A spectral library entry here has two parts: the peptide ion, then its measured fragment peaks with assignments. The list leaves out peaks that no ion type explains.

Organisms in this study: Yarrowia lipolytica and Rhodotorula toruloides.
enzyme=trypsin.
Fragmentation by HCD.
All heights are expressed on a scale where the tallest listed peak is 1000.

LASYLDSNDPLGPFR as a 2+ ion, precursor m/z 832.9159
1480.696,214 = y13
1393.663,167 = y12
1230.608,561 = y11
1117.525,1000 = y10
1002.497,361 = y9
915.469,158 = y8
801.421,181 = y7
686.397,755 = y6
476.260,260 = y4
435.225,112 = b4
417.213,112 = b4-H2O
272.159,211 = b3
254.148,126 = b3-H2O
185.127,186 = b2
136.075,114 = immonium Y
Estimated probability: 99%

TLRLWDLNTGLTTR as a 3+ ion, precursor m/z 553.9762
1170.618,53 = b10
1153.589,86 = b10-NH3
1012.557,352 = b8
898.512,483 = b7
785.429,1000 = b6
762.409,316 = y7
745.385,187 = y7-NH3
744.396,179 = y7-H2O
670.402,114 = b5
648.366,503 = y6
576.810,53 = b10-H2O^2
557.306,127 = b9^2
547.972,492 = precursor-H2O^3
547.319,836 = y5
490.296,267 = y4
449.759,87 = b7^2
429.241,65 = y8-H2O^2
393.217,183 = b6^2
384.211,47 = b6-H2O^2
377.212,401 = y3
373.197,105 = y7-NH3^2
372.702,189 = y7-H2O^2
371.238,63 = b3
315.681,47 = y6-H2O^2
276.165,76 = y2
215.137,59 = b2
187.142,139 = a2
175.117,83 = y1
159.091,69 = immonium W
159.075,91 = int TG
Estimated probability: 99%

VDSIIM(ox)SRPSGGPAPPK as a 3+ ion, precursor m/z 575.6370
813.417,744 = y16^2
807.432,65 = y9
804.411,131 = y16-H2O^2
781.417,201 = y16-CH4SO^2
755.904,1000 = y15^2
746.900,27 = y15-H2O^2
723.905,262 = y15-CH4SO^2
712.387,156 = y14^2
680.387,34 = y14-CH4SO^2
655.846,789 = y13^2
623.847,169 = y13-CH4SO^2
599.305,268 = y12^2
569.633,48 = precursor-H2O^3
567.305,28 = y12-CH4SO^2
525.784,93 = y11^2
504.262,25 = int IM(ox)SR
482.272,21 = y10^2
415.216,16 = b4
397.208,51 = b4-H2O
387.224,28 = a4
341.218,358 = y3
323.207,25 = y3-H2O
316.150,15 = int DSI
302.134,84 = b3
284.124,77 = b3-H2O
244.165,64 = y2
215.102,255 = b2
203.065,14 = int DS
201.123,17 = int SI
187.107,143 = a2
173.128,71 = int SI-CO
169.097,123 = int PA
129.102,16 = y1-H2O
Estimated probability: 99%

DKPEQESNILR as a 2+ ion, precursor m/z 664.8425
1154.570,14 = b10
1085.557,1000 = y9
988.504,147 = y8
859.462,219 = y7
842.435,18 = y7-NH3
731.404,101 = y6
727.319,12 = b6
656.330,65 = precursor-NH3^2
655.838,101 = precursor-H2O^2
607.329,165 = y10^2
602.361,76 = y5
598.817,17 = y10-NH3^2
543.282,996 = y9^2
534.770,43 = y9-NH3^2
534.275,45 = y9-H2O^2
515.330,24 = y4
484.200,14 = int PEQE
470.225,14 = b4
430.230,14 = y7^2
401.282,10 = y3
355.161,36 = b6-H2O^2
288.201,36 = y2
244.128,112 = b2
227.101,96 = b2-NH3
226.117,248 = b2-H2O
175.118,60 = y1
Estimated probability: 99%

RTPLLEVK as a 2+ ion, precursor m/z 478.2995
809.485,289 = b7
799.488,20 = y7
781.490,126 = a7
710.418,1000 = b6
698.443,35 = y6
693.392,36 = b6-NH3
692.408,17 = b6-H2O
682.423,136 = a6
581.376,213 = b5
564.347,11 = b5-NH3
553.382,45 = a5
488.308,17 = y4
469.786,51 = precursor-NH3^2
468.292,130 = b4
440.298,19 = a4
375.223,29 = y3
357.213,39 = y3-H2O
355.713,44 = b6^2
291.191,22 = b5^2
258.155,22 = b2
246.181,381 = y2
243.134,17 = int LE
228.170,42 = y2-H2O
147.112,281 = y1
130.086,127 = y1-NH3
129.102,157 = y1-H2O
Estimated probability: 99%